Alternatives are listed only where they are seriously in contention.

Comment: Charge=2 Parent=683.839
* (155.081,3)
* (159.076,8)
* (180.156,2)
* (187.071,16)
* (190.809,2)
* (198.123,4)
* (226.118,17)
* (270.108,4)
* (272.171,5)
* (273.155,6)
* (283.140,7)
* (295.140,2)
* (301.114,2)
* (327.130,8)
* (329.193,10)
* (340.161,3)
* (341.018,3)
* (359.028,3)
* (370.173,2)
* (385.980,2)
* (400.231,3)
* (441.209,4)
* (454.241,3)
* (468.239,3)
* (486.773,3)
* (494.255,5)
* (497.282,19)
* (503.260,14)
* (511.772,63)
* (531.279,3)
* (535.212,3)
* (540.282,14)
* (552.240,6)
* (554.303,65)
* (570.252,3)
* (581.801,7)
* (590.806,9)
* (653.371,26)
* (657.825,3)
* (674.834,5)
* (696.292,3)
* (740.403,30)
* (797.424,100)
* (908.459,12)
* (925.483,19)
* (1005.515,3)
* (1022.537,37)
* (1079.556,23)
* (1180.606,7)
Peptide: GETGPQGSVGPAGPR
Estimated confidence: 0.99
Other candidates: n/a
PTMs: none
Chemical formula: C56H91N19O21
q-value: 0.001
Observed mass: 1365.663 Da
Order not shown by the fragments: G1-E2, P14-R15
Labelled peaks: int GP = 155.081, a2 = 159.076, b2 = 187.071, int PQ-CO = 198.123, int PQ = 226.118, b3-H2O = 270.108, y2 = 272.171, int GPQ = 283.140, b4-H2O = 327.130, y3 = 329.193, int GPQG = 340.161, int PQGS = 370.173, y4 = 400.231, y10-H2O++ = 454.241, y5 = 497.282, y11-NH3++ = 503.260, y11++ = 511.772, y12-H2O++ = 531.279, y12++ = 540.282, b6-H2O = 552.240, y6 = 554.303, b6 = 570.252, y13-H2O++ = 581.801, y13++ = 590.806, y7 = 653.371, parent-H2O++ = 674.834, b8-H2O = 696.292, y8 = 740.403, y9 = 797.424, y10-NH3 = 908.459, y10 = 925.483, y11-NH3 = 1005.515, y11 = 1022.537, y12 = 1079.556, y13 = 1180.606

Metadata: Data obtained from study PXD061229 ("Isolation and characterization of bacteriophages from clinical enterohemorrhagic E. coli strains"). Phages purified on CsCl gradient, dialyzed, acetone precipitated, urea denatured, reduced/alkylated, C18 SPE cleanup, overnight trypsin digestion; nano-LC on C18 EasySpray column, 90 min gradient, DDA on Orbitrap Fusion Lumos. Sample details: organism: Escherichia phage; strain: phi315; material: CsCl-purified phage particles; shiga toxin gene: absent. Protease: trypsin. Peptides were fragmented with HCD and the spectra were recorded on Orbitrap Fusion Lumos.